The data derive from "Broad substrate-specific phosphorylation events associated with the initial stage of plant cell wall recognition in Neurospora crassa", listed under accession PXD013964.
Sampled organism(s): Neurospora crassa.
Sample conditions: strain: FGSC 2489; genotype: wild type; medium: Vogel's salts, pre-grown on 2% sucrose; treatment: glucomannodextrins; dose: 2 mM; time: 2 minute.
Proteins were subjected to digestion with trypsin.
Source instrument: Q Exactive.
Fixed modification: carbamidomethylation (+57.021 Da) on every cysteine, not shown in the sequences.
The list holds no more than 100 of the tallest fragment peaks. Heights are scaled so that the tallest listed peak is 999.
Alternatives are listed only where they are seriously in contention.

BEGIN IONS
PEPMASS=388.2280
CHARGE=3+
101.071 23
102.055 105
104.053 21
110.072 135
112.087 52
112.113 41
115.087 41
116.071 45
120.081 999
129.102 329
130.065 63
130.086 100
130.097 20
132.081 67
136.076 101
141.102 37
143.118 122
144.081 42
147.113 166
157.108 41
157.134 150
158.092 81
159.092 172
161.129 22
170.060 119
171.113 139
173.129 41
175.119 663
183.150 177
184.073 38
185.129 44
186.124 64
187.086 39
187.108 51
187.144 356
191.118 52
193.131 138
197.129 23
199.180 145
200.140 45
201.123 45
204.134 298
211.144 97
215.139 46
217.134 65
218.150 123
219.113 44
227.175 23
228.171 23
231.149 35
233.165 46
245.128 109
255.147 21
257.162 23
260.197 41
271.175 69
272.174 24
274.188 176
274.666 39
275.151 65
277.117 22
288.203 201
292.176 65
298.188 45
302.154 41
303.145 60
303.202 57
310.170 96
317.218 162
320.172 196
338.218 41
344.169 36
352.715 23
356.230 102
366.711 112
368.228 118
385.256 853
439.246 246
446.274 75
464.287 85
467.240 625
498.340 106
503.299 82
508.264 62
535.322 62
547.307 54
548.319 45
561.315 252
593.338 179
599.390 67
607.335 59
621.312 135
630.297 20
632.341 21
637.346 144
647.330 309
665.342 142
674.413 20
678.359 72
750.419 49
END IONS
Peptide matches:
1. RYFPTLPLR 99%
Mods: none
Bond coverage: 7 of 8
Protein: GTP-binding protein (NCU03066, Q7SCS5)
Stretches of unproven order: R1-Y2
Fragment ions: {"112.09": "Imm-R-17", "120.08": "Imm-F", "136.08": "Imm-Y", "157.11": "y1-18", "158.09": "y1-17", "175.12": "y1", "183.15": "int LP-28", "187.14": "int TL-28", "193.13": "y3^2+", "197.13": "int TL-18", "211.14": "int LP", "215.14": "int TL", "217.13": "int FP-28", "245.13": "int FP", "271.18": "y2-17", "288.20": "y2", "292.18": "a2", "303.15": "b2-17", "320.17": "b2", "368.23": "y3-17", "385.26": "y3", "439.25": "a3", "467.24": "b3", "498.34": "y4", "599.39": "y5", "637.35": "a5", "647.33": "b5-18", "665.34": "b5"}